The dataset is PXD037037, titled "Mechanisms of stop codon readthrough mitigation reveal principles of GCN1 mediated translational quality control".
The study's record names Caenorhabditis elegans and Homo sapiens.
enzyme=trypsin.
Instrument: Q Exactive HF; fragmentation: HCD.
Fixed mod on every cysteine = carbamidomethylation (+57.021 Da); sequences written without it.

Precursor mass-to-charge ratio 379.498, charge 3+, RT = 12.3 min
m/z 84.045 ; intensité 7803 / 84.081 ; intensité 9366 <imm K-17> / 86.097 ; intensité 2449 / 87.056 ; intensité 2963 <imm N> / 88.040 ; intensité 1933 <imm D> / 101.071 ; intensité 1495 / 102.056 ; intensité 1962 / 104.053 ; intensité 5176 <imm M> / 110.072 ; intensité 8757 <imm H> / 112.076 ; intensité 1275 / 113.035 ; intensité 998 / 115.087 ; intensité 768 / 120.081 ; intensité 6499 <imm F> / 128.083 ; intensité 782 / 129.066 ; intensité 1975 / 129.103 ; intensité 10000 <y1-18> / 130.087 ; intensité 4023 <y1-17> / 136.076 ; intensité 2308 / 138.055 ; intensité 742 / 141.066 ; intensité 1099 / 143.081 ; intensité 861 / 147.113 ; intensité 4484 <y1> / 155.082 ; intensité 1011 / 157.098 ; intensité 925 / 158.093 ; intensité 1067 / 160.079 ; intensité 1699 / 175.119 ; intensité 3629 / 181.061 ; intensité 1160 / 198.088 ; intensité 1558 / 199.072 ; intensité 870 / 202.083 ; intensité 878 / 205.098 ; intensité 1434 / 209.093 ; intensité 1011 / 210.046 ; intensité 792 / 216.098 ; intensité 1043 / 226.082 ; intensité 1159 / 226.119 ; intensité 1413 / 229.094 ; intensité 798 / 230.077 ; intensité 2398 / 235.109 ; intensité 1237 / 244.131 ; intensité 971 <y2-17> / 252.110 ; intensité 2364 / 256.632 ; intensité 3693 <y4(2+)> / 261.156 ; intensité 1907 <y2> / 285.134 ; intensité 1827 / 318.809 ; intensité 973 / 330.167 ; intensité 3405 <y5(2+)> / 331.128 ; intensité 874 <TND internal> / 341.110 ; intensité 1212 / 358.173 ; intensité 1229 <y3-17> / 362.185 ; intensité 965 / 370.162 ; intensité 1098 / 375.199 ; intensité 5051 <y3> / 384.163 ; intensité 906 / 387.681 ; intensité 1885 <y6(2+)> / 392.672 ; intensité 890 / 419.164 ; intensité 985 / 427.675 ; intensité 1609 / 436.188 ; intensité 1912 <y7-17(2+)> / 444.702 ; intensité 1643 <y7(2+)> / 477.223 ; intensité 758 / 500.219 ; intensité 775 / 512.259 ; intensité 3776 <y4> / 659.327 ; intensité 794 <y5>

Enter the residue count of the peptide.
It has 9 residues.

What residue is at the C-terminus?
Lysine (K).

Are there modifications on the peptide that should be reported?
Yes. To be listed: oxidation on M1.

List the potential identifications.
M[Oxidation]TNDFHNNK
Est. probability: 99%
Next best: none close